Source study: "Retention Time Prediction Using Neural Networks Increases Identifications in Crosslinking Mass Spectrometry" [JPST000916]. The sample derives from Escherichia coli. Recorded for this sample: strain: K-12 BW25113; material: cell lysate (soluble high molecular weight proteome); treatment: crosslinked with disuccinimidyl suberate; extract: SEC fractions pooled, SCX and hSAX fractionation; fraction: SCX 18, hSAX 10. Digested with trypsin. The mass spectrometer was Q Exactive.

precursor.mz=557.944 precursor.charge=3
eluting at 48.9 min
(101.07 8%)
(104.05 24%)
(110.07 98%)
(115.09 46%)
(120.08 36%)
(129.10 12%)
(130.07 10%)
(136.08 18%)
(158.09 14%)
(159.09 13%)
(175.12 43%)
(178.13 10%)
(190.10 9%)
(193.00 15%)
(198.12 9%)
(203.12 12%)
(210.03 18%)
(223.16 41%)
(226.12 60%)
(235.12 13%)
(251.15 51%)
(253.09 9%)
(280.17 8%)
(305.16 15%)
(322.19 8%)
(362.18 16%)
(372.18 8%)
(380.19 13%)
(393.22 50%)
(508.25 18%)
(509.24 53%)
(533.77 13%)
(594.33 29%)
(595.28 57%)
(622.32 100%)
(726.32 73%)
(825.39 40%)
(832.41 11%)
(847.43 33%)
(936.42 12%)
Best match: HIEELPQVMSDAFR
How sure: 99%
Modified residues: none | Intensity explained: 81% | Cleavages seen: 11 of 13 | Protein match: Acetolactate synthase isozyme 1 large subunit (ilvB, P08142) | Protein positions: 143-156 | Neutral mass: 1670.810 Da | Residues whose order the peaks leave open: H1-I2, P6-Q7
Fragment annotation: y1 = 175.12; y2 = 322.19; y3 = 393.22; y4 = 508.25; y5 = 595.28; y6 = 726.32; y7 = 825.39; b2 = 251.15; b3 = 380.19; b4 = 509.24; b5 = 622.32; b7 = 847.43; y1-17 = 158.09; y2-17 = 305.16; y8-17 = 936.42; b3-18 = 362.18; a2 = 223.16; a5 = 594.33; internal PQ-28 = 198.12; internal PQ = 226.12; internal IEE = 372.18; immonium Q = 101.07; immonium M = 104.05; immonium H = 110.07; immonium F = 120.08